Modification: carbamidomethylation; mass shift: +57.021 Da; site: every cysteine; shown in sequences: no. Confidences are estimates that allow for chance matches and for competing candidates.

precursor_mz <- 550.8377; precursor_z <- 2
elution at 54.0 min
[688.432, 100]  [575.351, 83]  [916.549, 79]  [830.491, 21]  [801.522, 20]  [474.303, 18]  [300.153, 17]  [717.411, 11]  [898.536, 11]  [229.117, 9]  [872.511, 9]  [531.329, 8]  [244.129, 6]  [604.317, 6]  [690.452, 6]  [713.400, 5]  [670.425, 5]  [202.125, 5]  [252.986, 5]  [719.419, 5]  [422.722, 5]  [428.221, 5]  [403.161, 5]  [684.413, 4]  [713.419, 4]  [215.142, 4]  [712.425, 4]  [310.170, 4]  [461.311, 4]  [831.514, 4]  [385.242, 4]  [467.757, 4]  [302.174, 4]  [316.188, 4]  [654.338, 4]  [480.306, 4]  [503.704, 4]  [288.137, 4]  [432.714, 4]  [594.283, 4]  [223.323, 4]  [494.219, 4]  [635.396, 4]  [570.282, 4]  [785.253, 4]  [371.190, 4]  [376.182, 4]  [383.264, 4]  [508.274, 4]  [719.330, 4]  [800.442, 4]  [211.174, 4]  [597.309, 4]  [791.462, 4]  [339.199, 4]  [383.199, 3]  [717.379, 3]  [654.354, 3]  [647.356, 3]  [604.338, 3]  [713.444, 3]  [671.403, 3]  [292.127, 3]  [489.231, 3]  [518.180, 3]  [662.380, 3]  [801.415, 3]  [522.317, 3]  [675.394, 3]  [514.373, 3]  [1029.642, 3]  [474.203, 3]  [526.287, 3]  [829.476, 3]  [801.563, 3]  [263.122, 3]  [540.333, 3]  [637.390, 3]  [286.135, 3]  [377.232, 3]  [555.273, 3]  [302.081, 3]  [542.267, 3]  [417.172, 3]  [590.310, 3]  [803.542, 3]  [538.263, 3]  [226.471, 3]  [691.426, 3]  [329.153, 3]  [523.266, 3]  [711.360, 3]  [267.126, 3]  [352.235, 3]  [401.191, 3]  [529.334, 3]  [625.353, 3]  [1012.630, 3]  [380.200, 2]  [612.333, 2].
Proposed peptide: AIDILTTVVR
Probability: 99%
Calculated monoisotopic mass: 1099.6601 Da
Precursor error: +0.7 ppm
Intensity explained: 50%
Backbone bonds with an ion: 6 of 9
Specificity: one end was not made by the enzyme
Residues whose order the peaks leave open: T7-R10
Peak annotations: 474.30 -> y4, 575.35 -> y5, 688.43 -> y6, 801.52 -> y7, 916.55 -> y8, 1029.64 -> y9, 300.15 -> b3, 670.43 -> y6-H2O, 671.40 -> y6-NH3, 898.54 -> y8-H2O, 229.12 -> internal ID, 316.19 -> internal LTT

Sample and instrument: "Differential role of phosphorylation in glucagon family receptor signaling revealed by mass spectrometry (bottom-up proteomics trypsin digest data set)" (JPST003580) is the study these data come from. Source species: Homo sapiens. The sample: strain: FreeStyle 293-F; material: cells; treatment: glucagon (1-29); dose: 1 µM; time: 10 min. Proteolytic enzyme: trypsin.